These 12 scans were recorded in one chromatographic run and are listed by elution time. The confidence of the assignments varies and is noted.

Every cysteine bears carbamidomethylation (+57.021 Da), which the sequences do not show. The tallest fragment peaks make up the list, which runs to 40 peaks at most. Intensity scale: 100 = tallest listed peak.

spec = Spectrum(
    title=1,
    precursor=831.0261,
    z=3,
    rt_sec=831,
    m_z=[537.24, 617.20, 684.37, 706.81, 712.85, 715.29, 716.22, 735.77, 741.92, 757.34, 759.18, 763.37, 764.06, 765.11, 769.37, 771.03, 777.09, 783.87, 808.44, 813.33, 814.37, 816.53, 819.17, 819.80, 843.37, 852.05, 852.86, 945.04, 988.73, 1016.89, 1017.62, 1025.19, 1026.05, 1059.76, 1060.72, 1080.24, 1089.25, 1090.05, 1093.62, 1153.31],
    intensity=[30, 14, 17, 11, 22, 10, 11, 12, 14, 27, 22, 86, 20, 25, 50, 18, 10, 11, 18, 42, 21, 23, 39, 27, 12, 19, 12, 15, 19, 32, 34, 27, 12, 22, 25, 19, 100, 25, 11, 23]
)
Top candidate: GQQ(deam)GSGSGQ(deam)SPSRGRHGSGSGHSSSY
Confidence: 45%
Close rivals: GQ(deam)QGSGSGQ(deam)SPSRGRHGSGSGHSSSY, probability 35%; none of these, probability 20%
Too few site-determining ions to place the modification firmly.
Observed mass: 2490.056 Da
Fragment ions, taking the likeliest candidate: 712.85 -> b23+++; 715.29 -> b15++; 716.22 -> y14++; 741.92 -> b24+++; 769.37 -> y24+++; 783.87 -> b16++; 808.44 -> y16++; 852.05 -> y17++; 945.04 -> y19++; 988.73 -> y20++; 1016.89 -> y21++; 1025.19 -> b22++; 1060.72 -> y22++; 1089.25 -> y23++

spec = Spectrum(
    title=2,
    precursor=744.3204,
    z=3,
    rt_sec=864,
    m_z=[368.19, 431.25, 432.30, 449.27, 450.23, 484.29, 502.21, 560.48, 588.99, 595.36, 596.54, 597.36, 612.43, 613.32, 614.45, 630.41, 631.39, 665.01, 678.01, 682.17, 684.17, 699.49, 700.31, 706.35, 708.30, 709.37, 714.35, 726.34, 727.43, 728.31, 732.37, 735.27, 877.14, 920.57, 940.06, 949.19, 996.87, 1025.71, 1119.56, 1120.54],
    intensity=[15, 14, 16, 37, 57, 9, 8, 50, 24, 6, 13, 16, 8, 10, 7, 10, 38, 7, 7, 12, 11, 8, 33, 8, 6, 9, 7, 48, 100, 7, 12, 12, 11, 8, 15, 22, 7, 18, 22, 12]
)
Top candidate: GGGYGSGGGKHSSGGGSRGGSSSGGGY
Confidence: 90%
Close rivals: none close
Molecular formula: C87H131N33O37
Observed mass: 2229.939 Da
Specificity: one end was not made by the enzyme
Order not fixed by the main ion series: G3-Y4, G7-K10, H11-S17, R18-G25
Fragment ions: 450.23 -> b17+++; 502.21 -> b18+++ or b12++; 684.17 -> b26+++; 706.35 -> y25+++; 727.43 -> y17++; 877.14 -> y21++; 920.57 -> y22++; 940.06 -> b23++ or y23-H2O++; 949.19 -> y23++; 996.87 -> b25++; 1025.71 -> b26++

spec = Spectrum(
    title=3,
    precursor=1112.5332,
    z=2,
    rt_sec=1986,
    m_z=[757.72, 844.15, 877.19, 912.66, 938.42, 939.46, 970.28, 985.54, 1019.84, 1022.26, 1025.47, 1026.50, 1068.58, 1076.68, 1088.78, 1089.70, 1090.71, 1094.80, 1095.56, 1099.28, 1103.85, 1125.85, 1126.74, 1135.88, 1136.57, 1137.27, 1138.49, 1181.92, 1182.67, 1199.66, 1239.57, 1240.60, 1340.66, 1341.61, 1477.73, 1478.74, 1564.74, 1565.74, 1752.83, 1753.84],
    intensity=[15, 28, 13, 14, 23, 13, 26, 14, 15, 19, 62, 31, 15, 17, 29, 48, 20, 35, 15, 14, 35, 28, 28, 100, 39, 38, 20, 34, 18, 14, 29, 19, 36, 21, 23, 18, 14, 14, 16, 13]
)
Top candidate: VSVSVSTSHTTISGGGSRGGGGGGY
Confidence: 90%
Close rivals: none close
Molecular formula: C90H146N30O36
Observed mass: 2223.052 Da
Specificity: one end was not made by the enzyme
Order not fixed by the main ion series: V1-S2, S4-V5, S6-T7, T11-I12, G14-G24
Fragment ions: 877.19 -> y20++; 938.42 -> y12; 939.46 -> y12 iso1; 970.28 -> y22++; 985.54 -> b10; 1019.84 -> y23++; 1022.26 -> b24++; 1025.47 -> y13; 1026.50 -> y13 iso1; 1068.58 -> b11-H2O; 1103.85 -> precursor-H2O++; 1199.66 -> b12; 1239.57 -> y15; 1240.60 -> y15 iso1; 1340.66 -> y16; 1341.61 -> y16 iso1; 1477.73 -> y17; 1478.74 -> y17 iso1; 1564.74 -> y18; 1565.74 -> y18 iso1; 1752.83 -> y20; 1753.84 -> y20 iso1

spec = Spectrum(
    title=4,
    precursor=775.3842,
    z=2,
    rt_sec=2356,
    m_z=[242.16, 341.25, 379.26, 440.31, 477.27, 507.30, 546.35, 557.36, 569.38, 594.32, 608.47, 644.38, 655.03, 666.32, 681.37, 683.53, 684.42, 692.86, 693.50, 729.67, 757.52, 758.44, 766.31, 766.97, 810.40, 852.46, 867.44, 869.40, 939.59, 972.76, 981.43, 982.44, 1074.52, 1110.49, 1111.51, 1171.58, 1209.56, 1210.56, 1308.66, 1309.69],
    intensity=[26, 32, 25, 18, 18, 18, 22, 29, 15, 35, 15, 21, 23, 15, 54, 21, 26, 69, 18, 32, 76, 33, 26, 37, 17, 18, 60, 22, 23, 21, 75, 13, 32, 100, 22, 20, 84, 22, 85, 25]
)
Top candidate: IQVVENGESSQGRF
Confidence: 99%
Close rivals: none close
Molecular formula: C65H104N20O24
Observed mass: 1548.754 Da
Specificity: one end was not made by the enzyme
Order not fixed by the main ion series: I1-Q2, G12-R13
Fragment ions: 242.16 -> b2; 341.25 -> b3; 379.26 -> y3; 440.31 -> b4; 507.30 -> y4; 569.38 -> b5; 594.32 -> y5; 655.03 -> y12++; 666.32 -> b6-NH3; 681.37 -> y6; 683.53 -> b6; 692.86 -> b13++; 766.31 -> precursor-H2O++; 810.40 -> y7; 852.46 -> b8-NH3; 867.44 -> y8; 869.40 -> b8; 981.43 -> y9; 982.44 -> y9 iso1; 1110.49 -> y10; 1111.51 -> y10 iso1; 1171.58 -> b11; 1209.56 -> y11; 1308.66 -> y12; 1309.69 -> y12 iso1

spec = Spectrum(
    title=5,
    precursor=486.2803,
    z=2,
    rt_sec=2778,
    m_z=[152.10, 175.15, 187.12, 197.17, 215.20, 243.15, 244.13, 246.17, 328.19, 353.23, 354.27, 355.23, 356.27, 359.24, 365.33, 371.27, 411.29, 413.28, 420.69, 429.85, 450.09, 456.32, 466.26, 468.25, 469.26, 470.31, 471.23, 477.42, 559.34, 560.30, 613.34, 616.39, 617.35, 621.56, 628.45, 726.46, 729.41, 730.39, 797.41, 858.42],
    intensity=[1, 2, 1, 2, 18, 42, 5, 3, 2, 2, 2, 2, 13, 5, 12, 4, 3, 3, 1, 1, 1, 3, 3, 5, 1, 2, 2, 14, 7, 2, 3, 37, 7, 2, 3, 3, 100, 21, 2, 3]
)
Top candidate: LELGAEIAR
Confidence: 99%
Close rivals: none close
Molecular formula: C42H74N12O14
Observed mass: 970.546 Da
Specificity: one end was not made by the enzyme
Order not fixed by the main ion series: A5-E6
Fragment ions: 175.15 -> y1; 215.20 -> a2; 243.15 -> b2; 246.17 -> y2; 328.19 -> a3; 356.27 -> b3; 359.24 -> y3; 365.33 -> y7++; 413.28 -> b4; 456.32 -> a5; 466.26 -> b5-H2O; 470.31 -> y4-H2O; 477.42 -> precursor-H2O++; 559.34 -> y5; 560.30 -> y5 iso1; 613.34 -> b6; 616.39 -> y6; 617.35 -> y6 iso1; 726.46 -> b7; 729.41 -> y7; 730.39 -> y7 iso1; 797.41 -> b8; 858.42 -> y8

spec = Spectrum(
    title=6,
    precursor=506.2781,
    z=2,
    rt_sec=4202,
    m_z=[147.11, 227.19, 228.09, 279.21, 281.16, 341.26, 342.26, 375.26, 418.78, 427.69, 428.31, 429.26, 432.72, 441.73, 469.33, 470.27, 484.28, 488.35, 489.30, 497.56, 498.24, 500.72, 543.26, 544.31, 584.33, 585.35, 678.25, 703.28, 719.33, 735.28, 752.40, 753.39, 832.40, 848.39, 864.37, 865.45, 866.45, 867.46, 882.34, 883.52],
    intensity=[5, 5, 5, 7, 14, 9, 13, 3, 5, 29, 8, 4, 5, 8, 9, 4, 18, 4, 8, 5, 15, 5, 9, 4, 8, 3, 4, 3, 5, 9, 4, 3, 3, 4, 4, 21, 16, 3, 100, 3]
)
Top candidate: NLQIDPAIQ
Confidence: 99%
Close rivals: none close
Molecular formula: C44H74N12O15
Observed mass: 1010.542 Da
Specificity: one end was not made by the enzyme
Order not fixed by the main ion series: N1-L2, Q3-I4, P6-A7
Fragment ions: 147.11 -> y1; 228.09 -> b2; 428.31 -> y4; 469.33 -> b4; 498.24 -> precursor-NH3++; 543.26 -> y5; 544.31 -> y5 iso1; 584.33 -> b5; 585.35 -> b5 iso1; 752.40 -> b7; 848.39 -> b8-NH3; 865.45 -> b8

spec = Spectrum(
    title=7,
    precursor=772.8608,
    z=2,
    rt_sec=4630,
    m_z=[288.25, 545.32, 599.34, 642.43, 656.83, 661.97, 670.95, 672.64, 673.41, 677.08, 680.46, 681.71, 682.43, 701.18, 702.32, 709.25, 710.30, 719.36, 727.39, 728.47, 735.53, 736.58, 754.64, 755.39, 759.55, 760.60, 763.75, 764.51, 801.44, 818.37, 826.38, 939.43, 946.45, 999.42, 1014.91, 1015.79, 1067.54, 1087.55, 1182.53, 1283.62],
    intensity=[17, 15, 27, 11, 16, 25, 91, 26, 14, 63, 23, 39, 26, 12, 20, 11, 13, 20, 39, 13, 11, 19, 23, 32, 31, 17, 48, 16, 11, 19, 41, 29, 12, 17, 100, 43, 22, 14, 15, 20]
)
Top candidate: NFTDGALVQHQEW
Confidence: 99%
Close rivals: none close
Molecular formula: C69H97N19O22
Observed mass: 1543.707 Da
Specificity: one end was not made by the enzyme
Order not fixed by the main ion series: N1-F2, G5-A6, H10-E12
Fragment ions: 599.34 -> y4; 642.43 -> y11++; 670.95 -> b12++; 702.32 -> b7-NH3; 709.25 -> y5-H2O; 710.30 -> y5-NH3; 719.36 -> b7; 727.39 -> y5; 728.47 -> y5 iso1; 763.75 -> precursor-H2O++; 801.44 -> b8-NH3; 818.37 -> b8; 826.38 -> y6; 939.43 -> y7; 946.45 -> b9; 1067.54 -> y9; 1182.53 -> y10; 1283.62 -> y11

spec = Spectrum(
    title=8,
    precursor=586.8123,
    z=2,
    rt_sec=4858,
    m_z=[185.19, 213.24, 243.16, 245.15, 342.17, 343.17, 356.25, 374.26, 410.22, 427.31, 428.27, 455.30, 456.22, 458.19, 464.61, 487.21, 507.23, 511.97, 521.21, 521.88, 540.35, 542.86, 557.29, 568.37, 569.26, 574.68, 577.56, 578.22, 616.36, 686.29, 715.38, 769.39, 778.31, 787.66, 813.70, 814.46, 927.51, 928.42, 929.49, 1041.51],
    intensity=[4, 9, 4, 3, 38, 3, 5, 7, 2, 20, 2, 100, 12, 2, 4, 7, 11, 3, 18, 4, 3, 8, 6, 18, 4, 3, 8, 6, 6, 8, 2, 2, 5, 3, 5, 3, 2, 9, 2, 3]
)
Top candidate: TINEVENQIL
Confidence: 90%
Close rivals: none close
Molecular formula: C50H85N13O19
Observed mass: 1171.610 Da
Specificity: one end was not made by the enzyme
Order not fixed by the main ion series: T1-E4, N7-Q8
Fragment ions: 245.15 -> y2; 356.25 -> y3-NH3; 458.19 -> b4; 487.21 -> y4; 540.35 -> b5-NH3; 557.29 -> b5; 616.36 -> y5; 686.29 -> b6; 715.38 -> y6; 928.42 -> b8; 929.49 -> b8 iso1; 1041.51 -> b9

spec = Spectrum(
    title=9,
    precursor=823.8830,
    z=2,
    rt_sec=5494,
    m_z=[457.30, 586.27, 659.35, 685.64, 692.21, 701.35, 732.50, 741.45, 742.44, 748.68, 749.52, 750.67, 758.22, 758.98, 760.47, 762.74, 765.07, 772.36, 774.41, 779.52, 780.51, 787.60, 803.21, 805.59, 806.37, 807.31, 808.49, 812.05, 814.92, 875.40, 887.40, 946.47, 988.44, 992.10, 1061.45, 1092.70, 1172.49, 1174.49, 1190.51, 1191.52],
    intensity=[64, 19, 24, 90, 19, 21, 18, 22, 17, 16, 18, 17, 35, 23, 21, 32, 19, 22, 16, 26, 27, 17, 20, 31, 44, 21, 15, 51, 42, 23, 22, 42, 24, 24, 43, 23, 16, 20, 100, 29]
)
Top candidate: VM(ox)ILN(deam)ATDADEPNNL
Confidence: 95%
Close rivals: none close
Molecular formula: C68H111N17O28S
Observed mass: 1645.751 Da
Order not fixed by the main ion series: V1-L4, N5-A6, P12-L15
Fragment ions: 457.30 -> y4; 586.27 -> y5; 659.35 -> b6; 701.35 -> y6; 760.47 -> b7; 772.36 -> y7; 814.92 -> precursor-H2O++; 875.40 -> b8; 887.40 -> y8; 946.47 -> b9; 988.44 -> y9; 1061.45 -> b10; 1172.49 -> b11-H2O; 1174.49 -> y11; 1190.51 -> b11; 1191.52 -> b11 iso1

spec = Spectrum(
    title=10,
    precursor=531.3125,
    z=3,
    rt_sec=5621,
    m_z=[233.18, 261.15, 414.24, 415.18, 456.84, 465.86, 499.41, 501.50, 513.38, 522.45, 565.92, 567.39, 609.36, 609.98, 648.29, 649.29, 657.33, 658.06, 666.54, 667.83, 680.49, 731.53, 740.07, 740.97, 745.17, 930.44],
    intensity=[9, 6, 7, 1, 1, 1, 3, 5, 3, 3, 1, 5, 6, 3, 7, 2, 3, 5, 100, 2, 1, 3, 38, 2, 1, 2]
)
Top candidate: IFNSEAHLLPILPK
Confidence: 99%
Close rivals: none close
Molecular formula: C76H122N18O19
Observed mass: 1590.916 Da
Specificity: one end was not made by the enzyme
Order not fixed by the main ion series: N3-E5, A6-L8, P10-K14
Fragment ions: 233.18 -> a2; 261.15 -> b2; 501.50 -> y9++; 513.38 -> b9++; 567.39 -> y5; 657.33 -> y12-H2O++; 666.54 -> y12++; 680.49 -> y6; 740.07 -> y13++

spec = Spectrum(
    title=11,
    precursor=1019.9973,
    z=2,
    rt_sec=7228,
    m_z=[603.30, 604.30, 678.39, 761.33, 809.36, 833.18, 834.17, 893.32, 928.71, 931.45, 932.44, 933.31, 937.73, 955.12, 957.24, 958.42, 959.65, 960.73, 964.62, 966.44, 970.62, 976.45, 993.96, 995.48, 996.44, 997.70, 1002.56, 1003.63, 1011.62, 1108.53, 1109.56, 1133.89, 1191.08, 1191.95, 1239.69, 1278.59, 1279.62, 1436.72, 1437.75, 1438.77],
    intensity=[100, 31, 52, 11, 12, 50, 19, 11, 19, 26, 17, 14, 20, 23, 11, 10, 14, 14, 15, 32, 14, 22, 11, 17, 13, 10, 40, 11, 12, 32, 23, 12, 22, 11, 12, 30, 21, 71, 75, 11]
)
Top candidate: RDVQYFGEIGLGTPPQN(deam)F
Confidence: 75%
Close rivals: RDVQYFGEIGLGTPPQ(deam)NF, probability 15%
Too few site-determining ions to place the modification firmly.
Observed mass: 2037.980 Da
Fragment ions, taking the likeliest candidate: 603.30 -> y5; 604.30 -> y5 iso1; 761.33 -> y7; 809.36 -> b6; 931.45 -> y9; 932.44 -> y9 iso1; 995.48 -> b8; 996.44 -> b8 iso1; 1108.53 -> b9; 1109.56 -> b9 iso1; 1278.59 -> b11; 1279.62 -> b11 iso1; 1436.72 -> b13; 1437.75 -> b13 iso1

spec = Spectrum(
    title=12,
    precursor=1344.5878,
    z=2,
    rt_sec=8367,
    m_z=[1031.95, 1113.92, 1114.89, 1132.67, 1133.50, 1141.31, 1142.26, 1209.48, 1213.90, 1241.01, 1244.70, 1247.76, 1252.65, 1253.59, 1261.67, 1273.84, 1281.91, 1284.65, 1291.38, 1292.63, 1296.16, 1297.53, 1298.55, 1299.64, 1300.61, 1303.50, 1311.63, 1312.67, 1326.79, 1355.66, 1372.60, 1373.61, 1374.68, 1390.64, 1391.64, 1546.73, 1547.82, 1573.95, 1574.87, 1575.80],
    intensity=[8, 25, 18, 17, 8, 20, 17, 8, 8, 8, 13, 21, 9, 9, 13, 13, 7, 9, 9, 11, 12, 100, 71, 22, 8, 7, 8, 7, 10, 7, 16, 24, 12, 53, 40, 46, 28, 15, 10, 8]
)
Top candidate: SEVNAISTACSNGVPECEEMVSGLF as its M+1 isotope
Confidence: 60%
Close rivals: none of these, probability 40%
Observed mass: 2687.161 Da (M+1 peak)
Fragment ions: 1291.38 -> b13; 1297.53 -> y11; 1298.55 -> y11 iso1; 1372.60 -> b14-H2O; 1373.61 -> b14-NH3; 1374.68 -> b14-NH3 iso1; 1390.64 -> b14; 1391.64 -> b14 iso1

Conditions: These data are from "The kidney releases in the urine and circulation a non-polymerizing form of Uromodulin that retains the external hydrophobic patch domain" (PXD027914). Sample organism: Homo sapiens. The sample: method: Orbitrap Fusion Lumos, chymotrypsin digest, CID. Cleaved with chymotrypsin. Fragmentation: CID. Fragment masses are of low resolution, good to about 0.5 m/z.